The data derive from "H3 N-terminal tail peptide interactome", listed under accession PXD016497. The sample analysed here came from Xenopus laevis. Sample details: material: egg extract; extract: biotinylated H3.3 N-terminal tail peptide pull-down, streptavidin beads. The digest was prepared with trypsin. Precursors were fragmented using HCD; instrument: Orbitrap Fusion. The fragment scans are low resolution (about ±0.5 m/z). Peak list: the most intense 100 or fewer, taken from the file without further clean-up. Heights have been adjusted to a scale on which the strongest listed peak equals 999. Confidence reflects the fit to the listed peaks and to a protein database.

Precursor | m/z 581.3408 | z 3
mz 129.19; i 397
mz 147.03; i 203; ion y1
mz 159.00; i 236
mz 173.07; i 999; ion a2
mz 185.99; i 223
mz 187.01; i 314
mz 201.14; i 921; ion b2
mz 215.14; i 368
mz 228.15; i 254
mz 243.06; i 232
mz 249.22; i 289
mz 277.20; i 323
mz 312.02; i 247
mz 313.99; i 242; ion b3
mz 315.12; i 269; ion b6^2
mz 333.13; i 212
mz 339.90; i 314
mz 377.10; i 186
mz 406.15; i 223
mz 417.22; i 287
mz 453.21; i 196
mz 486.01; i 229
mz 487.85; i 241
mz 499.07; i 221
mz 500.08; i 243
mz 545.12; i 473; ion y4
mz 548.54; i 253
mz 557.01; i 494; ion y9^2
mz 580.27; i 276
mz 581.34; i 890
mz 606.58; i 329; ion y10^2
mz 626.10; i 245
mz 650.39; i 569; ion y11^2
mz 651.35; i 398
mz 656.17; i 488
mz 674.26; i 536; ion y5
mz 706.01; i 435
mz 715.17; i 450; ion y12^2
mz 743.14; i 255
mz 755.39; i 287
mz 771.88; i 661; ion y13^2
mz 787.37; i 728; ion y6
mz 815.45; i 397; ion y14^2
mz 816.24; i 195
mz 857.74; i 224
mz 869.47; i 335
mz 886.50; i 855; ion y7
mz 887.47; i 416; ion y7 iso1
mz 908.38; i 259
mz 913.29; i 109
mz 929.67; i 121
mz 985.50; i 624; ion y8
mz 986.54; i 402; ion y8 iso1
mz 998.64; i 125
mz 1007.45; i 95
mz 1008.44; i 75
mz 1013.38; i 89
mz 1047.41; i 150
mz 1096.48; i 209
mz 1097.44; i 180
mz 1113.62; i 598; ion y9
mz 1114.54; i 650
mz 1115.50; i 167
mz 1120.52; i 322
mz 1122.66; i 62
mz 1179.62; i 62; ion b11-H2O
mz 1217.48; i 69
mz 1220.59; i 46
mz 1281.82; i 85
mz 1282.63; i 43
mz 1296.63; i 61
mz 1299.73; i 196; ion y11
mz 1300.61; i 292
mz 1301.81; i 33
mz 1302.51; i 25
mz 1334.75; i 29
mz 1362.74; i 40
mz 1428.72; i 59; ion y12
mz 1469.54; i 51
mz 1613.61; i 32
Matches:
- LSLESVQVVLEELRK, very high
Modified residues: none | Elemental formula: C77H136N20O25 | Theoretical neutral mass: 1740.9985 Da | Precursor mass error: +1.2 ppm | Intensity explained: 45% | Protein's organism: Xenopus laevis | Order taken from the database: E12-R14